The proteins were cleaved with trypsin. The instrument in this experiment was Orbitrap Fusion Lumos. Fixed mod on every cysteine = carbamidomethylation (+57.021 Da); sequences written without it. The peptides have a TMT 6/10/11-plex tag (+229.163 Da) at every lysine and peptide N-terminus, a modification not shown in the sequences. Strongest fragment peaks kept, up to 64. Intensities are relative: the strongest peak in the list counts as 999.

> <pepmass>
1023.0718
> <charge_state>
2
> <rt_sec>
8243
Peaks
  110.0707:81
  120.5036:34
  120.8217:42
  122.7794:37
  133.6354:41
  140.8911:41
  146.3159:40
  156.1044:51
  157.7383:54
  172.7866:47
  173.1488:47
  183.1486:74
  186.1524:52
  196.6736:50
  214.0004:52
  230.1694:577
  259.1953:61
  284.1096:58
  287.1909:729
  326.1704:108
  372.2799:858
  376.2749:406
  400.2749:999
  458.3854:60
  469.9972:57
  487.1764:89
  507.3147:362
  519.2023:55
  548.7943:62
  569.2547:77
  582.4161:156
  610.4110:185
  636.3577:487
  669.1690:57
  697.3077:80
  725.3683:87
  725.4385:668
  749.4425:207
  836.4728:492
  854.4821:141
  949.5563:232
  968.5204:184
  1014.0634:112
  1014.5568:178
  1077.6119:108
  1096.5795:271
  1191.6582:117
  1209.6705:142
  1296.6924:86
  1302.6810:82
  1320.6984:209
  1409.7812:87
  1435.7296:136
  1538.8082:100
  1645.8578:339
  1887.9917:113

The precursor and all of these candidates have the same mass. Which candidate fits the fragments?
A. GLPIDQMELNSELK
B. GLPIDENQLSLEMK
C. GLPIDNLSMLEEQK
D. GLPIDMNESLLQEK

Answer B: GLPIDENQLSLEMK. b and y ions with a match: 8 for A, 21 for B, 8 for C and 8 for D.

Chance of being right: 0.99
What each peak is: cleaved tag at 230.17; a1 at 259.20; b1 at 287.19; internal PID at 326.17; a2 at 372.28; y1 at 376.27; b2 at 400.27; internal DENQ at 487.18; y2 at 507.31; internal PIDEN at 569.25; a4 at 582.42; b4 at 610.41; y3 at 636.36; b5 at 725.44; y4 at 749.44; y5 at 836.47; b6 at 854.48; y6 at 949.56; b7 at 968.52; precursor-18^2 at 1014.06; precursor-17^2 at 1014.56; y7 at 1077.61; b8 at 1096.58; y8 at 1191.66; b9 at 1209.67; b10 at 1296.69; y9-18 at 1302.68; y9 at 1320.70; b11 at 1409.78; y10 at 1435.73; y12 at 1645.86